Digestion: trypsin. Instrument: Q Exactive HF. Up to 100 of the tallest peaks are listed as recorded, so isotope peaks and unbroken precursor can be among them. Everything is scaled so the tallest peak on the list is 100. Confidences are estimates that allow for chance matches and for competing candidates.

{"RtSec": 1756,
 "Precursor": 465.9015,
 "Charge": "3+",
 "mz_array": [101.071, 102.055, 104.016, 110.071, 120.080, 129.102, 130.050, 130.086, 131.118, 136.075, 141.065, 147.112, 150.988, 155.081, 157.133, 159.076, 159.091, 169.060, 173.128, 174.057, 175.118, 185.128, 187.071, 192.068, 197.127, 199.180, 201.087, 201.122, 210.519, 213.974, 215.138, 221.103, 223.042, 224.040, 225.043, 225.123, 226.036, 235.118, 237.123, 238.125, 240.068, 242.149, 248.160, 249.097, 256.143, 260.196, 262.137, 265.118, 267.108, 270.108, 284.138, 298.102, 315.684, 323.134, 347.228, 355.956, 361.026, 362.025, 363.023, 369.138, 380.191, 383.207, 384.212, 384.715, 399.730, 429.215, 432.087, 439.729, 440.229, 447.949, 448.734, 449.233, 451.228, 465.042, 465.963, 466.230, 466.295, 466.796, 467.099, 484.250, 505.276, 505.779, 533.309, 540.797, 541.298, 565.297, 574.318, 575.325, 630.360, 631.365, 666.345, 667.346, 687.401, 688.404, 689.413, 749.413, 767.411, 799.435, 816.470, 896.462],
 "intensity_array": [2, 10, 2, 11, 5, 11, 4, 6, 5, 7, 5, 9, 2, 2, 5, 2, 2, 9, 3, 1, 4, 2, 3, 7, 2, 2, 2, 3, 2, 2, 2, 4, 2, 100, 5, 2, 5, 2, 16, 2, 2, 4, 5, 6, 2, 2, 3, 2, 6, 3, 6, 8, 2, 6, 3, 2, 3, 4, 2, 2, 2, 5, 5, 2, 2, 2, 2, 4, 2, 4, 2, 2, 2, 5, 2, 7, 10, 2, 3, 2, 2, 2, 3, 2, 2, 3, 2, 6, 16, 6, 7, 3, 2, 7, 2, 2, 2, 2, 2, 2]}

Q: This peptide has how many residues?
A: Length: 12 residues.

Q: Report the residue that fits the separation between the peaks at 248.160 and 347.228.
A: The gap equals 99.068 and corresponds to valine (V), which has a residue mass of 99.068.

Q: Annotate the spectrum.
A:
102.055	a_1
110.071	Imm-H
129.102	y_1-H2O
130.086	y_1-NH3
147.112	y_1
159.076	a_2
159.091	Imm-W
169.060	b_2-H2O
187.071	b_2
248.160	y_2
298.102	b_3-H2O
315.684	y_5^2+
347.228	y_3
369.138	b_4-H2O
380.191	internal-IEH
383.207	internal-PWV
384.212	y_6^2+
384.715	y_6^2+ iso1
439.729	y_7-H2O^2+
440.229	y_7-H2O^2+ iso1
448.734	y_7^2+
449.233	y_7^2+ iso1
451.228	internal-AIEH
505.276	y_8^2+
505.779	y_8^2+ iso1
533.309	y_4
540.797	y_9^2+
541.298	y_9^2+ iso1
630.360	y_5
631.365	y_5 iso1
749.413	y_6-H2O
767.411	y_6
896.462	y_7

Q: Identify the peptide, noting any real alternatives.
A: EGEAIEHPWVTK, almost certain, 99%